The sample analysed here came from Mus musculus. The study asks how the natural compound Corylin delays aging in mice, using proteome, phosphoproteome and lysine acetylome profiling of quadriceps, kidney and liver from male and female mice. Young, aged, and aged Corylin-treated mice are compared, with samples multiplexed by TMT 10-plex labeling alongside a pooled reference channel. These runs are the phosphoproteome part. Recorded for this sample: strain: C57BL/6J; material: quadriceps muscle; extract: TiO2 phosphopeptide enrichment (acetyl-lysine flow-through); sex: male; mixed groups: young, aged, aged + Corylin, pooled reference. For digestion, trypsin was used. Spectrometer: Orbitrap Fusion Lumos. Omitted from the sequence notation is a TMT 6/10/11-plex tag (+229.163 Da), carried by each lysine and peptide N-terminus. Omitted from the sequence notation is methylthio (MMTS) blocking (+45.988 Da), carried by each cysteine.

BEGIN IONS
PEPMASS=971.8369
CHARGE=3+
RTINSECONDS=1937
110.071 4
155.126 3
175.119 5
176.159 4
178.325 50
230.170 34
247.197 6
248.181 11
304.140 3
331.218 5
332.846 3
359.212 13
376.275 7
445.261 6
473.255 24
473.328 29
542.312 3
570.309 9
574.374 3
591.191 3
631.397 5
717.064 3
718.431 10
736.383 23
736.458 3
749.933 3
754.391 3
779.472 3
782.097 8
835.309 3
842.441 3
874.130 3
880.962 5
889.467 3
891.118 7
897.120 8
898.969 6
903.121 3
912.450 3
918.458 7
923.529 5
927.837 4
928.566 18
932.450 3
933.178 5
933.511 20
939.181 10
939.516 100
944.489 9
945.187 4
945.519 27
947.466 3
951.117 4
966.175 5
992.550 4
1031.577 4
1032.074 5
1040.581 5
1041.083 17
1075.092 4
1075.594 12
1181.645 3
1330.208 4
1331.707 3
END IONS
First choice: ENPPS[+79.9663]PHSNSSGKQPLSGTPK
Posterior probability: 0.70
Other candidates: ENPPSPHS[+79.9663]NSSGKQPLSGTPK (0.15); ENPPSPHSNS[+79.9663]SGKQPLSGTPK (0.10)
The peaks do not settle the modification site.
Identified fragments, assuming the first:
  110.071 H immonium
  230.170 intact tag
  331.218 a1
  359.212 b1
  376.275 y1
  445.261 a2
  473.255 b2
  473.328 y2
  542.312 a3
  570.309 b3
  574.374 y3
  631.397 y4
  718.431 y5
  736.383 b5-H3PO4
  779.472 y11 2+
  923.529 y14 2+
  928.566 y7
  939.181 parent-H3PO4 3+
  944.489 b14-H3PO4 2+
  1031.577 y16-H2O 2+
  1032.074 y16-NH3 2+
  1040.581 y16 2+
  1075.092 y17-H3PO4 2+